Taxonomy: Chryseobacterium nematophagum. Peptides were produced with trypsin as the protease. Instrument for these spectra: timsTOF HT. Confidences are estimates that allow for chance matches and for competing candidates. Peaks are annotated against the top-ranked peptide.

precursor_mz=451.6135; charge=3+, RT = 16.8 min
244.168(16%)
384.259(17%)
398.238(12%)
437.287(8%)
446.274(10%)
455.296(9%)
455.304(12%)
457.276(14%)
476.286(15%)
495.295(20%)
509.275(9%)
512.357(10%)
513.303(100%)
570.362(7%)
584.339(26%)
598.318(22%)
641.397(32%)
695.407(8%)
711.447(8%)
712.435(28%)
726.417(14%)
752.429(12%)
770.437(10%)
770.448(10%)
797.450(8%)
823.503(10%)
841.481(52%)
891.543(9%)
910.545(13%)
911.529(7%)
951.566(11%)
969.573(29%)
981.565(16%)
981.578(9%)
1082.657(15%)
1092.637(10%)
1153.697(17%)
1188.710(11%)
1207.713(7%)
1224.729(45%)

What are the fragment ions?
| m/z | ion |
|---|---|
| 244.168 | y2 |
| 513.303 | y5 |
| 641.397 | y6 |
| 770.437 | y7 |
| 841.481 | y8 |
| 969.573 | y9 |
| 1082.657 | y10 |
| 1153.697 | y11 |
| 1224.729 | y12 |
| 384.259 | b4 |
| 512.357 | b5 |
| 712.435 | b7 |
| 398.238 | y4-H2O |
| 495.295 | y5-H2O |
| 752.429 | y7-H2O |
| 951.566 | y9-H2O |
| 476.286 | y9-H2O²⁺ |
| 1207.713 | y12-NH3 |
| 695.407 | b7-NH3 |
| 823.503 | b8-NH3 |
| 1092.637 | b11-NH3 |
| 1188.710 | b12-H2O |
| 457.276 | int(KAEK) |

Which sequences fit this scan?
KAALKAEKPATPK
How sure: 99%

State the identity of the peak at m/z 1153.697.
m/z 1153.697 is labelled y11, which refers to the last 11 residues (ALKAEKPATPK), charge 1+.

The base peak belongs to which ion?
m/z 513.303 corresponds to y5, i.e. the last 5 residues (PATPK), charge 1+.

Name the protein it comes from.
Uncharacterized protein (D1632_05180, A0A3M7LE49), residues 154 to 166 (other genes whose proteins hold it: 1).